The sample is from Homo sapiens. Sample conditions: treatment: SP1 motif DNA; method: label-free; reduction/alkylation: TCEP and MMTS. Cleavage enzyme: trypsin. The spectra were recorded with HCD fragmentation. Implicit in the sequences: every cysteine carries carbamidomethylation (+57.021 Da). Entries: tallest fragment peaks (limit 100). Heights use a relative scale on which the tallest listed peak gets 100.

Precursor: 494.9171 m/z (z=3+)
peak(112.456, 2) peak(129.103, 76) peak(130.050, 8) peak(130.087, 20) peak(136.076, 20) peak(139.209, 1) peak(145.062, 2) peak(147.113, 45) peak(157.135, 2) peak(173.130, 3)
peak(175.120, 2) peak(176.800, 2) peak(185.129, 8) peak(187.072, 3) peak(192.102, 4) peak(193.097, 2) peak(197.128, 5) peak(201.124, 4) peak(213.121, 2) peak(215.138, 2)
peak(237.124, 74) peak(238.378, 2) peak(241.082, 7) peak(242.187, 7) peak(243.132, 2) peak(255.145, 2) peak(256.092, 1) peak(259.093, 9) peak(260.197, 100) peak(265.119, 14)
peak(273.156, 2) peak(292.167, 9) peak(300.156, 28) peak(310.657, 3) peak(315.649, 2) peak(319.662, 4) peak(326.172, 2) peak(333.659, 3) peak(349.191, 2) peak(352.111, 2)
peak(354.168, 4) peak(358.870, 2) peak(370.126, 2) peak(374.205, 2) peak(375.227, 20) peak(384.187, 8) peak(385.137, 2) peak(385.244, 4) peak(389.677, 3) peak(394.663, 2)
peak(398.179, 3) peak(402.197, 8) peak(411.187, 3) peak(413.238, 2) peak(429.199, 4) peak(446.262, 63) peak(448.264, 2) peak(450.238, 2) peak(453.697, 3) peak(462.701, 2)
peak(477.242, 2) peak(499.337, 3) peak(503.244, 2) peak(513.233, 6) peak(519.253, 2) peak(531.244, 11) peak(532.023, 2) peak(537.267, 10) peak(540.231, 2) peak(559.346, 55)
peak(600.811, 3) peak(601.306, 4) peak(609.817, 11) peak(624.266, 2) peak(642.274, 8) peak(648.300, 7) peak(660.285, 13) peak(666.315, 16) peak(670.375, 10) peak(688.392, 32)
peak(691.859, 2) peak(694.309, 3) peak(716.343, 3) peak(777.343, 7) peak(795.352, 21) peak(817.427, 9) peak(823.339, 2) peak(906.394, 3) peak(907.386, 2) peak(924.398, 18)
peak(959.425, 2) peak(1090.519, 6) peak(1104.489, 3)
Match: TYKGSEEELADIK [99%]
Calculated monoisotopic mass: 1481.7250 Da | Protein: DnaJ homolog subfamily C member 9 (DNAJC9, Q8WXX5) | Neutral mass: 1481.729 Da
Interpreted peaks:
129.103 → y1-H2O
130.087 → y1-NH3
136.076 → imm. Y
145.062 → int GS
147.113 → y1
157.135 → int LA-CO
185.129 → int LA
187.072 → int AD
215.138 → int EL-CO
237.124 → a2
241.082 → int EE-H2O
242.187 → y2-H2O
243.132 → int EL
255.145 → int KGS-H2O
259.093 → int EE
260.197 → y2
265.119 → b2
273.156 → int KGS
292.167 → int YK
300.156 → int LAD
333.659 → b6++
349.191 → int YKG
375.227 → y3
398.179 → b7++
402.197 → int KGSE
413.238 → int LADI
429.199 → int ELAD
446.262 → y4
450.238 → b4
453.697 → b8-H2O++
462.701 → b8++
519.253 → b9++
537.267 → b5
559.346 → y5
600.811 → y11-H2O++
601.306 → y11-NH3++
609.817 → y11++
648.300 → b6-H2O
666.315 → b6
670.375 → y6-H2O
688.392 → y6
777.343 → b7-H2O
795.352 → b7
817.427 → y7
906.394 → b8-H2O
924.398 → b8
1090.519 → y10